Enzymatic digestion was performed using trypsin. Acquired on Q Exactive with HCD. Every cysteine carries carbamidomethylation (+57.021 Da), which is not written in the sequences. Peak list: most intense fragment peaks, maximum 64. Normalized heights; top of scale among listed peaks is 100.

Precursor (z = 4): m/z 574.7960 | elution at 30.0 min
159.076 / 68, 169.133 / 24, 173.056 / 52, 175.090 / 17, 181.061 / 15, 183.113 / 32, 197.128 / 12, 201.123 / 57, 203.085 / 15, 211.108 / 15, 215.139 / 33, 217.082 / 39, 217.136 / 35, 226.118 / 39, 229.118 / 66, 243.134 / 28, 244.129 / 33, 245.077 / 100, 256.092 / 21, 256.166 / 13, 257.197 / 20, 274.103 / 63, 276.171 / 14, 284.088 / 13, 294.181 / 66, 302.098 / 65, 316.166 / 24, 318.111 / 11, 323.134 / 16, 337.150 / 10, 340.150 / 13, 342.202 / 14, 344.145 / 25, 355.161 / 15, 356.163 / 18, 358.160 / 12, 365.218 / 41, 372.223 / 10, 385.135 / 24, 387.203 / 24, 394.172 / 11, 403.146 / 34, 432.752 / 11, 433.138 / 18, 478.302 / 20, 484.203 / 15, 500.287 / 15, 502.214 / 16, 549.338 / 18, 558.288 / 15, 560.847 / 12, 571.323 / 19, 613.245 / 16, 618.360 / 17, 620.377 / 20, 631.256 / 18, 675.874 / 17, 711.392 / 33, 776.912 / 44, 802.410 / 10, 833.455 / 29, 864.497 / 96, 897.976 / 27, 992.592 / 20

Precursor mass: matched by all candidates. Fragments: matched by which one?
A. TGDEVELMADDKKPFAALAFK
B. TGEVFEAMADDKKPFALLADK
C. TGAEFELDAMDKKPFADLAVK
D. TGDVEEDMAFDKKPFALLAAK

TGDEVELMADDKKPFAALAFK, option A.

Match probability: 0.99
What each peak is: 294.18 is y_2; 365.22 is y_3; 183.11 is y_3++; 478.30 is y_4; 549.34 is y_5; 620.38 is y_6; 864.50 is y_8; 432.75 is y_8++; 992.59 is y_9; 560.85 is y_10++; 618.36 is y_11++; 675.87 is y_12++; 711.39 is y_13++; 776.91 is y_14++; 833.46 is y_15++; 897.98 is y_16++; 159.08 is b_2; 274.10 is b_3; 403.15 is b_4; 502.21 is b_5; 631.26 is b_6; 276.17 is y_2-H2O; 256.09 is b_3-H2O; 385.14 is b_4-H2O; 484.20 is b_5-H2O; 613.25 is b_6-H2O; 173.06 is GD internal; 175.09 is MA-CO internal; 201.12 is EV-CO internal; 203.09 is MA internal; 211.11 is EV-H2O internal; 215.14 is EL-CO internal; 217.08 is DE-CO internal; 229.12 is EV internal; 243.13 is EL internal; 244.13 is DK internal; 245.08 is DE internal; 256.17 is AAL internal; 257.20 is KK internal; 284.09 is GDE-H2O internal; 302.10 is GDE internal; 316.17 is PFA internal; 318.11 is MAD internal; 340.15 is EVE-H2O internal; 342.20 is VEL internal; 344.15 is DEV internal; 358.16 is EVE internal; 372.22 is DKK internal; 387.20 is PFAA internal; 433.14 is MADD internal; 500.29 is PFAAL internal; 571.32 is PFAALA internal